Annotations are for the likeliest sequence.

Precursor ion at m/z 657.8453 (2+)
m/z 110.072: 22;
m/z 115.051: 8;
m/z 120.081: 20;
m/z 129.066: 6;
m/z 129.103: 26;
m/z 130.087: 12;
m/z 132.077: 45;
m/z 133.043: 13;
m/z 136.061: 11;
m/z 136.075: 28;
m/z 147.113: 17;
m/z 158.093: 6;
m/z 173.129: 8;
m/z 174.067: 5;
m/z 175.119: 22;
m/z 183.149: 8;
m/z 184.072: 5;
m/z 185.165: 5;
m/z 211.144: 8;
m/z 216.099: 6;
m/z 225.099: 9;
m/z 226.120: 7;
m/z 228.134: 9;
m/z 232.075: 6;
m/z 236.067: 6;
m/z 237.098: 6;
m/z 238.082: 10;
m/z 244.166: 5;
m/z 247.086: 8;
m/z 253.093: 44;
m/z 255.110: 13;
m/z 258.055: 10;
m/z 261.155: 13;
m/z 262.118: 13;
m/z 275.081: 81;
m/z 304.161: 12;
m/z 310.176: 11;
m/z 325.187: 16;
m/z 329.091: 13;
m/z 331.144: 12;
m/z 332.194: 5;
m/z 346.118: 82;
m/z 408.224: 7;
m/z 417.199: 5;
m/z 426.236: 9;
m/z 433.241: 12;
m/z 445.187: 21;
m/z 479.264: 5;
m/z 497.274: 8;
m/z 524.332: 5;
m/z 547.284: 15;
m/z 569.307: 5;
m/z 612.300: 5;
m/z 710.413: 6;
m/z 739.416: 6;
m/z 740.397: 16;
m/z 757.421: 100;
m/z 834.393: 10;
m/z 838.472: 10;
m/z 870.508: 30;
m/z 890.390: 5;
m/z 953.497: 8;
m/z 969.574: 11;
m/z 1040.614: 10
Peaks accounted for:
147.113	y1 +K
261.155	y2 +N
332.194	y3 +A
433.241	y4 +T
547.284	y5 +N
757.421	y7 +PL
870.508	y8 +I
969.574	y9 +V
1040.614	y10 +A
275.081	b2 +NC(cam)
346.118	b3 +A
445.187	b4 +V
129.103	y1-H2O
130.087	y1-NH3
739.416	y7-H2O
740.397	y7-NH3
258.055	b2-NH3
329.091	b3-NH3
247.086	a2
183.149	int. IP-CO
211.144	int. IP
216.099	int. NT
228.134	int. LN
232.075	int. C(cam)A
325.187	int. PLN
331.144	int. C(cam)AV
426.236	int. PLNT
497.274	int. PLNTA
133.043	C(cam) immonium
Peptide candidates:
1. NC(cam)AVIPLNTANK (prob. 99%)
Modifications: carbamidomethylation on C2
Chemical formula: C55H95N17O18S
Calculated mass: 1313.6762 Da
Error: -0.1 ppm
Matched intensity: 59%
Bond coverage: 9 of 11
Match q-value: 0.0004
Neutral mass: 1313.676 Da
Residues whose order the peaks leave open: N1-C2, P6-L7

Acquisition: Species listed for the study: Spodoptera frugiperda and Trichoplusia ni. Experimental condition: strain: Sf21; material: cells; extract: tryptic peptides, high pH reversed-phase prefractionated; method: MaxQuant Andromeda peak list, HCD FTMS. enzyme=trypsin. Note that fragments of known charge are reported as if singly charged.